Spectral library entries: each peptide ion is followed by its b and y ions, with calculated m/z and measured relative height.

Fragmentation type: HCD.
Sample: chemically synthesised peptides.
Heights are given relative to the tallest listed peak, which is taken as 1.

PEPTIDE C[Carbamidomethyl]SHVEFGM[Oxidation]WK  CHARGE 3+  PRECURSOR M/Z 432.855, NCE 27
147.1128, 0.129 (y1)
193.0681, 0.041 (b3++)
242.6023, 0.078 (b4++)
248.0699, 0.006 (b2)
269.1281, 0.061 (y4++)
307.1236, 0.338 (b5++)
333.1921, 0.368 (y2)
342.6623, 0.150 (y5++)
380.6578, 0.026 (b6++)
385.1289, 0.715 (b3)
409.1685, 0.037 (b7++)
480.2275, 0.160 (y3)
484.1973, 0.328 (b4)
525.2473, 0.081 (y8++)
537.2490, 1.000 (y4)
568.7633, 0.238 (y9++)
613.2399, 0.441 (b5)
684.3174, 0.668 (y5)
760.3083, 0.014 (b6)
813.3600, 0.234 (y6)
817.3298, 0.062 (b7)
912.4284, 0.119 (y7)
964.3652, 0.028 (b8)

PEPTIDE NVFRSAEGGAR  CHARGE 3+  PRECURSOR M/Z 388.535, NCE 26
123.5817, 0.001 (y2++)
152.0924, 0.014 (y3++)
175.1190, 0.038 (y1)
180.6031, 0.038 (y4++)
214.1186, 0.065 (b2)
245.1244, 0.005 (y5++)
246.1561, 0.022 (y2)
259.1477, 0.002 (b4++)
280.6430, 0.001 (y6++)
302.6637, 0.002 (b5++)
303.1775, 0.048 (y3)
338.1823, 0.001 (b6++)
360.1990, 0.238 (y4)
402.2096, 0.087 (y8++)
475.7438, 1.000 (y9++)
489.2416, 0.061 (y5)
517.2881, 0.002 (b4)
525.2780, 0.098 (y10++)
560.2787, 0.007 (y6)
604.3202, 0.003 (b5)
647.3107, 0.017 (y7)
675.3573, 0.004 (b6)
804.3999, 0.001 (b7)

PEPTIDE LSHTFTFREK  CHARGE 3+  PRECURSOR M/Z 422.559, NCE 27
147.1128, 0.250 (y1)
201.1234, 0.216 (b2)
290.1661, 0.034 (y4++)
338.1823, 0.078 (b3)
340.6899, 0.048 (y5++)
414.2242, 0.140 (y6++)
432.2565, 0.045 (y3)
439.2299, 0.050 (b4)
464.7480, 0.195 (y7++)
533.2775, 0.675 (y8++)
560.2827, 0.152 (b9++)
576.7935, 1.000 (y9++)
579.3250, 0.131 (y4)
680.3726, 0.158 (y5)
827.4410, 0.124 (y6)
928.4887, 0.138 (y7)

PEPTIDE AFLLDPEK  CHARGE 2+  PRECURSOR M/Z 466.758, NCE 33
147.1128, 0.382 (y1)
219.1128, 0.507 (b2)
276.1554, 0.058 (y2)
332.1969, 0.116 (b3)
373.2082, 1.000 (y3)
431.2395, 0.040 (y7++)
488.2351, 0.267 (y4)
601.3192, 0.430 (y5)
657.3607, 0.046 (b6)
714.4033, 0.717 (y6)
786.4033, 0.033 (b7)
861.4716, 0.049 (y7)

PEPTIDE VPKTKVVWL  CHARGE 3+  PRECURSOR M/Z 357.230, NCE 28
132.1019, 1.000 (y1)
197.1284, 0.213 (b2)
277.6867, 0.337 (b5++)
318.1812, 0.106 (y2)
327.2209, 0.122 (b6++)
469.7947, 0.060 (b8++)
485.8078, 0.082 (y8++)
554.3661, 0.160 (b5)
653.4344, 0.341 (b6)
745.4607, 0.061 (y6)

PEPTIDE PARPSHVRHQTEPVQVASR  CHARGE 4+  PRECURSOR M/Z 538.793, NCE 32
175.1190, 0.097 (y1)
262.1510, 0.076 (y2)
333.1881, 0.323 (y3)
378.7218, 0.190 (y7++)
417.8862, 0.054 (y11+++)
423.2304, 0.138 (b11+++)
432.2565, 0.485 (y4)
466.2446, 0.499 (b12+++)
498.5955, 0.860 (b13+++)
519.7888, 0.062 (b9++)
531.6183, 0.086 (b14+++)
560.3151, 0.832 (y5)
574.3045, 0.105 (b15+++)
583.8181, 0.076 (b10++)
634.3420, 0.075 (b11++)
659.3835, 0.090 (y6)
698.8633, 1.000 (b12++)
756.4363, 0.233 (y7)
796.9238, 0.488 (b14++)
860.9531, 0.147 (b15++)

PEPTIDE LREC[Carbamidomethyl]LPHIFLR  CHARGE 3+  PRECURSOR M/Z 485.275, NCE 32
175.1190, 0.442 (y1)
270.1924, 0.043 (b2)
280.1365, 0.114 (b4++)
288.2030, 0.163 (y2)
336.6785, 0.095 (b5++)
343.2108, 0.182 (y5++)
385.2049, 0.172 (b6++)
391.7372, 0.240 (y6++)
399.2350, 0.072 (b3)
435.2714, 0.728 (y3)
453.7343, 0.546 (b7++)
510.2764, 0.087 (b8++)
548.3555, 1.000 (y4)
559.2657, 0.444 (b4)
583.8106, 0.067 (b9++)
592.8159, 0.041 (y9++)
672.3497, 0.838 (b5)
685.4144, 0.413 (y5)
769.4025, 0.046 (b6)
782.4672, 0.297 (y6)
906.4614, 0.094 (b7)

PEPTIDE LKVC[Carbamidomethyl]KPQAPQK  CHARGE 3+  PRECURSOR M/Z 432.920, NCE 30
147.1128, 0.108 (y1)
242.1863, 0.127 (b2)
334.6899, 0.048 (y6++)
341.2547, 0.061 (b3)
372.2242, 0.126 (y3)
398.7374, 0.071 (y7++)
443.2613, 0.054 (y4)
463.2680, 0.041 (b8++)
478.7527, 0.307 (y8++)
501.2854, 0.019 (b4)
528.2869, 1.000 (y9++)
575.8237, 0.055 (b10++)
592.3344, 0.351 (y10++)
668.3726, 0.376 (y6)
796.4676, 0.111 (y7)
956.4982, 0.024 (y8)

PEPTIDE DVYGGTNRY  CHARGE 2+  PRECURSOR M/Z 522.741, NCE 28
182.0812, 0.028 (y1)
215.1026, 0.355 (b2)
305.6508, 0.003 (y5++)
338.1823, 0.010 (y2)
378.1660, 0.049 (b3)
415.6932, 0.596 (y7++)
435.1874, 0.029 (b4)
452.2252, 0.054 (y3)
465.2274, 0.007 (y8++)
492.2089, 0.005 (b5)
553.2729, 0.068 (y4)
610.2944, 0.311 (y5)
667.3158, 1.000 (y6)
830.3792, 0.821 (y7)
863.4006, 0.010 (b8)

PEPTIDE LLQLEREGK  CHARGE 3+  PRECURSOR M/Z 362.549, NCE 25
102.5708, 0.001 (y2++)
147.1128, 0.065 (y1)
204.1343, 0.168 (y2)
227.1754, 0.152 (b2)
245.1426, 0.025 (y4++)
309.6639, 0.033 (y5++)
333.1768, 0.018 (y3)
355.2340, 0.026 (b3)
366.2060, 0.233 (y6++)
430.2352, 0.708 (y7++)
470.2665, 0.026 (b8++)
486.7773, 1.000 (y8++)
489.2780, 0.084 (y4)
618.3206, 0.224 (y5)
731.4046, 0.417 (y6)
859.4632, 0.046 (y7)

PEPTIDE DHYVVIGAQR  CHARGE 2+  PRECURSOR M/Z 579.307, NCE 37
175.1190, 0.109 (y1)
253.0931, 1.000 (b2)
303.1775, 0.013 (y2)
374.2146, 0.018 (y3)
416.1565, 0.400 (b3)
431.2361, 0.124 (y4)
515.2249, 0.079 (b4)
521.7933, 0.023 (y9++)
544.3202, 0.178 (y5)
614.2933, 0.026 (b5)
643.3886, 0.305 (y6)
742.4570, 0.418 (y7)
905.5203, 0.423 (y8)

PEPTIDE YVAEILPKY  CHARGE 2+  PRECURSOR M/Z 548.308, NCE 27
182.0812, 0.057 (y1)
263.1390, 0.412 (b2)
310.1761, 0.051 (y2)
317.2021, 0.005 (y5++)
334.1761, 0.075 (b3)
407.2289, 0.576 (y3)
417.2420, 0.011 (y7++)
463.2187, 0.067 (b4)
466.7762, 0.008 (y8++)
520.3130, 0.129 (y4)
576.3028, 0.046 (b5)
633.3970, 0.121 (y5)
689.3868, 0.025 (b6)
762.4396, 0.116 (y6)
786.4396, 0.004 (b7)
833.4767, 1.000 (y7)
914.5346, 0.006 (b8)
932.5452, 0.090 (y8)

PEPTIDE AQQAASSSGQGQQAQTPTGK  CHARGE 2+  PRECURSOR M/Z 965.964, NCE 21
200.1030, 0.063 (b2)
204.1343, 0.105 (y2)
328.1616, 0.065 (b3)
399.1987, 0.151 (b4)
402.2347, 1.000 (y4)
470.2358, 0.306 (b5)
503.2824, 0.449 (y5)
557.2678, 0.188 (b6)
631.3409, 0.170 (y6)
644.2998, 0.044 (b7)
702.3781, 0.150 (y7)
731.3318, 0.106 (b8)
830.4366, 0.154 (y8)
866.4164, 0.069 (y18++)
916.4119, 0.110 (b10)
1015.5167, 0.206 (y10)
1101.4919, 0.085 (b12)
1200.5967, 0.177 (y12)
1229.5505, 0.086 (b13)
1287.6288, 0.168 (y13)
1300.5876, 0.101 (b14)
1374.6608, 0.154 (y14)
1428.6462, 0.161 (b15)
1461.6929, 0.203 (y15)
1529.6938, 0.266 (b16)
1532.7300, 0.130 (y16)
1727.7943, 0.046 (b18)